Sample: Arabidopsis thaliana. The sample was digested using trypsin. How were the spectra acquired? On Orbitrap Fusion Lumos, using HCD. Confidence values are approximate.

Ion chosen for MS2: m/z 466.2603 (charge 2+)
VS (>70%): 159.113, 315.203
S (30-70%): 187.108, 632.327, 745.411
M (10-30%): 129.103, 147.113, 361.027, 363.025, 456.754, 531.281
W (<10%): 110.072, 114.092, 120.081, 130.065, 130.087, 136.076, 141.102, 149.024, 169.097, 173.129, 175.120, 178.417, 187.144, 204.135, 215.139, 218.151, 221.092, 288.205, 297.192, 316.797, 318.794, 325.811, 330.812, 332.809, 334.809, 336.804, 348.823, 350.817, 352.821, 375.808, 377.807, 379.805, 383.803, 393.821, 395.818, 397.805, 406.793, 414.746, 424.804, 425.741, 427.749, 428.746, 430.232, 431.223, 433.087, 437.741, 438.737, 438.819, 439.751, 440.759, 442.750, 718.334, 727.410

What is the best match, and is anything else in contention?
  SVLTTDPAK [99%]

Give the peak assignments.
159.113 = a2; 315.203 = y3; 745.411 = y7; 187.108 = b2; 632.327 = y6; 129.103 = y1-H2O; 531.281 = y5; 147.113 = y1; 187.144 = internal LT-CO; 218.151 = y2; 430.232 = y4; 215.139 = internal LT; 130.087 = y1-NH3; 169.097 = b2-H2O; 297.192 = y3-H2O

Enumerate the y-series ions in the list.
y1, y2, y3, y4, y5, y6 and y7.

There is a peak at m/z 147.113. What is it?
The signal at m/z 147.113 corresponds to y1, namely the last residue (K), charge 1+.